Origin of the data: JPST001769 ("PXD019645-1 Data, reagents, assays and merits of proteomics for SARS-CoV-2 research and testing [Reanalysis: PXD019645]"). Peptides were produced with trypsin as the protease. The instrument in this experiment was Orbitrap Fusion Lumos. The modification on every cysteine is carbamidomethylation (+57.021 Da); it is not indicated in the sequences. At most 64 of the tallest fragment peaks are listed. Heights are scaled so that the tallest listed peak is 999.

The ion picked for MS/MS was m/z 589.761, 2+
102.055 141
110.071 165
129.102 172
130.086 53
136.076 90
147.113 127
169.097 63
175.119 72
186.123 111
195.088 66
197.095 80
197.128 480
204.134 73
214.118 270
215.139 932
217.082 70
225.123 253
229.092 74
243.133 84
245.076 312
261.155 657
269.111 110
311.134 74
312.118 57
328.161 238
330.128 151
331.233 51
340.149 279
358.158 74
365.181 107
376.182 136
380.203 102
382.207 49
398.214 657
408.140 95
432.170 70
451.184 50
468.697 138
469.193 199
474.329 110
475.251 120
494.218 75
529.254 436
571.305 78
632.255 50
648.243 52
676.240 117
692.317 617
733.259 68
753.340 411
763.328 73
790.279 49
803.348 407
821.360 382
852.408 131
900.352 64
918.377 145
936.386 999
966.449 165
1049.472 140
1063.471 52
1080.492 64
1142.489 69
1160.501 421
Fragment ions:
| m/z | ion |
|---|---|
| 147.113 | y1 +K |
| 204.134 | y2 +G |
| 261.155 | y3 +G |
| 398.214 | y4 +H |
| 529.254 | y5 +M |
| 692.317 | y6 +Y |
| 821.360 | y7 +E |
| 936.386 | y8 +D |
| 468.697 | y8++ |
| 1049.472 | y9 +L |
| 243.133 | b2 +EL |
| 358.158 | b3 +D |
| 129.102 | y1-H2O |
| 130.086 | y1-NH3 |
| 186.123 | y2-H2O |
| 380.203 | y4-H2O |
| 803.348 | y7-H2O |
| 225.123 | b2-H2O |
| 340.149 | b3-H2O |
| 469.193 | b4-H2O |
| 632.255 | b5-H2O |
| 900.352 | b7-H2O |
| 102.055 | a1 |
| 215.139 | a2 |
| 195.088 | internal HG |
| 217.082 | internal DE-CO |
| 245.076 | internal DE |
| 408.140 | internal DEY |
| 432.170 | internal YMH |
| 110.071 | imm. H |
| 136.076 | imm. Y |
Rank 1: ELDEYMHGGK (confidence 99%)
Mods: none | Elemental formula: C50H75N13O18S | Monoisotopic mass: 1177.5074 Da | Matched intensity: 65% | Bond coverage: 9 of 9